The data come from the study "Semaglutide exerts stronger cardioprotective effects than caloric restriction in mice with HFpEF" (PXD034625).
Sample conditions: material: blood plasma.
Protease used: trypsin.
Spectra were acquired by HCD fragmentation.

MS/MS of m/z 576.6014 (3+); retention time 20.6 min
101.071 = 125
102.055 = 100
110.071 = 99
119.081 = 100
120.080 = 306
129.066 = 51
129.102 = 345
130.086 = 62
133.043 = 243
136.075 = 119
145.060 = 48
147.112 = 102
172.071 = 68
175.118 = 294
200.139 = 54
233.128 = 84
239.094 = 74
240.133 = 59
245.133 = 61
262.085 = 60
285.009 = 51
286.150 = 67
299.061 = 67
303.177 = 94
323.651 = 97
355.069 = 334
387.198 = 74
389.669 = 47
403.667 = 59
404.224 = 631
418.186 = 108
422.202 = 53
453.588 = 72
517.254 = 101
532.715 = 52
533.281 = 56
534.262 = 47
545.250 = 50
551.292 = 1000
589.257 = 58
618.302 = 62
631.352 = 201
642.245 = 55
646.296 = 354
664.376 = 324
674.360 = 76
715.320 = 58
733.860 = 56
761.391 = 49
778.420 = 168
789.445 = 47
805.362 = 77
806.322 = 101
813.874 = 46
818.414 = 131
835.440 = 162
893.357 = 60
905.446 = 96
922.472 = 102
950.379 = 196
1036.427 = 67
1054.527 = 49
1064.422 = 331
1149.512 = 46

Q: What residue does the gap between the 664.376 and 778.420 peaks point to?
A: Delta = 114.044; match: asparagine (N) (residue mass 114.043).

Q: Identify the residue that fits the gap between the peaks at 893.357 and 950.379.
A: The gap equals 57.022 and corresponds to glycine (G), which has a residue mass of 57.021.

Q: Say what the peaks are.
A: 551.29 -> y4; 404.22 -> y3; 646.30 -> b5; 1064.42 -> b9; 664.38 -> y5; 120.08 -> immonium F; 175.12 -> y1; 133.04 -> immonium C(cam); 950.38 -> b8; 778.42 -> y6; 835.44 -> y7; 818.41 -> y7-NH3; 101.07 -> immonium Q; 418.19 -> b3; 922.47 -> y8; 806.32 -> b6; 517.25 -> b4; 102.06 -> immonium E; 323.65 -> b5 2+; 905.45 -> y8-NH3; 303.18 -> y2; 805.36 -> y13-NH3 2+; 387.20 -> y3-NH3; 172.07 -> int. GN; 286.15 -> y2-NH3; 1036.43 -> a9; 618.30 -> a5; 893.36 -> b7; 262.09 -> b2; 403.67 -> b6 2+; 589.26 -> b10 2+; 733.86 -> y12 2+; 533.28 -> y4-H2O; 532.72 -> b9 2+; 545.25 -> int. C[Carbamidomethyl]RVE; 761.39 -> y6-NH3; 145.06 -> int. SG; 534.26 -> y4-NH3; 813.87 -> y13 2+

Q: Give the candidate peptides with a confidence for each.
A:
#1 TC[Carbamidomethyl]RVEC[Carbamidomethyl]SGNLFTQR | confident, 99%

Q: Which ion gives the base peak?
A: The peak at m/z 551.292 is the ion y4, which here means the last 4 residues (FTQR), charge 1+.

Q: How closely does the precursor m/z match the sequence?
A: With a calculated m/z of 576.6033, the error comes to -3.2 ppm.

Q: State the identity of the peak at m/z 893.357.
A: At m/z 893.357: b7, corresponding to the first 7 residues (TCRVECS), charge 1+.

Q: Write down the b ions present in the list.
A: b2, b3, b4, b5, b6, b7, b8, b9 and b10.